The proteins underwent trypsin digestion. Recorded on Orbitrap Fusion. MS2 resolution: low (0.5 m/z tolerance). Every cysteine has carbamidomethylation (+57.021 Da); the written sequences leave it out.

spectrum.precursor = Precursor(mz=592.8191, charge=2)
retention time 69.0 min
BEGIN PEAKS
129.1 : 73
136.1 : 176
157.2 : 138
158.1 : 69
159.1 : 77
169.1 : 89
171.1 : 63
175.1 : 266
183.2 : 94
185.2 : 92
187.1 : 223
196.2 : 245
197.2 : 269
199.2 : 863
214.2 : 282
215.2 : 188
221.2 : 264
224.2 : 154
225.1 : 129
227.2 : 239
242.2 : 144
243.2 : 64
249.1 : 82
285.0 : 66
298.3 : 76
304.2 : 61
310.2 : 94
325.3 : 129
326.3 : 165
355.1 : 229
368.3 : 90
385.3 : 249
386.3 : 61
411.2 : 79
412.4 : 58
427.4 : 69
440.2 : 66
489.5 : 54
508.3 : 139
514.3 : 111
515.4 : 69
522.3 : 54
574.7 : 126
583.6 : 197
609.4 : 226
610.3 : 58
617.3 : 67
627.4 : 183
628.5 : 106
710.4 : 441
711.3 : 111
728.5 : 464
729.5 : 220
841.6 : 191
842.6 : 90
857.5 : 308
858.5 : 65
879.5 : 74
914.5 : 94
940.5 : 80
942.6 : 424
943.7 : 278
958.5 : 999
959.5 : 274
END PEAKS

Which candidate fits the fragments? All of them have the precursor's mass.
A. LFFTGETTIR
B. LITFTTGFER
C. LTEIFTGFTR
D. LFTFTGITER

Final answer: B, LITFTTGFER.

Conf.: firm
Annotation: 175.1 = y1+, 304.2 = y2+, 508.3 = y4+, 609.4 = y5+, 710.4 = y6+, 857.5 = y7+, 958.5 = y8+, 227.2 = b2+, 157.2 = y1-H2O+, 940.5 = y8-H2O+, 310.2 = b3-H2O+, 199.2 = a2+, 610.3 = y5+ 13C, 711.3 = y6+ 13C, 858.5 = y7+ 13C, 959.5 = y8+ 13C